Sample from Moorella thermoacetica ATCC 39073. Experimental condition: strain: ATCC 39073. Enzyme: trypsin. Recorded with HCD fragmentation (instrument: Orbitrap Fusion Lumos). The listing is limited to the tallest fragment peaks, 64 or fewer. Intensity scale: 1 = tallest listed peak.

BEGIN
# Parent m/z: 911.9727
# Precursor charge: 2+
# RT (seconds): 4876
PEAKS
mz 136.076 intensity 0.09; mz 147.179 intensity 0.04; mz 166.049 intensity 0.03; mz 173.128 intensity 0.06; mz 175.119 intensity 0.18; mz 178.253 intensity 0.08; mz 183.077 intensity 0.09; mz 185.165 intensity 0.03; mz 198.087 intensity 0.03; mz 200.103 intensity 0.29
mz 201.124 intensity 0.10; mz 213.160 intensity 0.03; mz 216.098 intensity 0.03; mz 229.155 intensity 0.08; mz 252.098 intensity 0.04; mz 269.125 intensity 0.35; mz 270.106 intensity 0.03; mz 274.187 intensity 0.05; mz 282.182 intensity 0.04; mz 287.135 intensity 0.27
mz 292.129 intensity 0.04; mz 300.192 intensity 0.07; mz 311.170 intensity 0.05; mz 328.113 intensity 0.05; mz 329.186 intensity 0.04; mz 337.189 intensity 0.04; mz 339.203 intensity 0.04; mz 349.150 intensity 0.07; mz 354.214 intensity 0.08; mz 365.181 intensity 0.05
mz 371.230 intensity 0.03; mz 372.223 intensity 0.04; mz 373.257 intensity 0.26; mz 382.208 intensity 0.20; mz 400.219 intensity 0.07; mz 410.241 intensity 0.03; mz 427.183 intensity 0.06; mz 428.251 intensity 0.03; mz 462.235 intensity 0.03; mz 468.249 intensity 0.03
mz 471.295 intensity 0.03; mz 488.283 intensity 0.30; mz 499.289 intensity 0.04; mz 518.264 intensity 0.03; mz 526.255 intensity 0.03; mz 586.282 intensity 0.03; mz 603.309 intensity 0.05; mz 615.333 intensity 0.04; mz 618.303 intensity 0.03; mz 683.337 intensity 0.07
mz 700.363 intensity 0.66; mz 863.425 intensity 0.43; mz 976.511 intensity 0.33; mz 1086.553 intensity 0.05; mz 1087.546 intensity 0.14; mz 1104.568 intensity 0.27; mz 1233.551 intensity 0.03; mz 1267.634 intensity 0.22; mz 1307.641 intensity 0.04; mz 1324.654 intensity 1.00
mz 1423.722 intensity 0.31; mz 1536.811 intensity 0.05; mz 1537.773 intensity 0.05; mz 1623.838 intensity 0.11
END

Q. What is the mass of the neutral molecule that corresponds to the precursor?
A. From (m/z − 1.00728) × 2 we get 1821.931 Da.

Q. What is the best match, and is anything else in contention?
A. AQSLVGYQLYPDDVVR
Estimated confidence: confident, 99%

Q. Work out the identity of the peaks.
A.
y1 175.12
y2 274.19
y3 373.26
y4 488.28
y5 603.31
y6 700.36
y7 863.43
y8 976.51
y9 1104.57
y10 1267.63
y11 1324.65
y12 1423.72
y13 1536.81
y14 1623.84
b2 200.10
b3 287.14
b4 400.22
b5 499.29
y5-NH3 586.28
y6-NH3 683.34
y9-H2O 1086.55
y9-NH3 1087.55
b2-NH3 183.08
b3-H2O 269.13
b3-NH3 270.11
b4-H2O 382.21
a4 372.22
a5 471.30
internal-SL-CO 173.13
internal-LV-CO 185.17
internal-QS-H2O 198.09
internal-SL 201.12
internal-LV 213.16
internal-QS 216.10
internal-SLV-H2O 282.18
internal-YQ 292.13
internal-SLV 300.19
internal-PDD 328.11
internal-GYQ 349.15
internal-PDDV 427.18
internal-QSLV 428.25
internal-GYQL 462.24
internal-PDDVV 526.26
imm Y 136.08

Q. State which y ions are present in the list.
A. y1, y2, y3, y4, y5, y6, y7, y8, y9, y10, y11, y12, y13 and y14.